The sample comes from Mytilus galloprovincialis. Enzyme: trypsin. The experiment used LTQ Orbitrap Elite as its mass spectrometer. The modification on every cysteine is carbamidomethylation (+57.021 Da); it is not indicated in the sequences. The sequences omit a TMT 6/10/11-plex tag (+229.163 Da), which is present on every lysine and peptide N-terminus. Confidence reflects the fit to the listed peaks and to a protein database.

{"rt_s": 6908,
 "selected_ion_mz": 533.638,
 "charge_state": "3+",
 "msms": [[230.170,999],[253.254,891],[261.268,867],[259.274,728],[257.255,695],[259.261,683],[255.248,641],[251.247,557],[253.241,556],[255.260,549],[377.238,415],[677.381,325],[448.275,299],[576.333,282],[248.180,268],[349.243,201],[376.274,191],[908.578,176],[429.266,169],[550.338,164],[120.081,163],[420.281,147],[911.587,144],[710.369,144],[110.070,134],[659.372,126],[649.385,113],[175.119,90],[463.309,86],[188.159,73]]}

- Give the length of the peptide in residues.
  11 amino acid residues.

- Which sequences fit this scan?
  AGAFTLVCSSK
Confidence: near certain

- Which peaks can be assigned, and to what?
  230.170 [whole tag]; 677.381 [b5]; 576.333 [b4]; 376.274 [y1]; 429.266 [b3]; 550.338 [y3]; 120.081 [imm F]; 710.369 [y4]; 659.372 [b5-H2O]; 649.385 [a5]; 463.309 [y2]

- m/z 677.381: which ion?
  That's b5 at m/z 677.381, in other words the first 5 residues (AGAFT), charge 1+.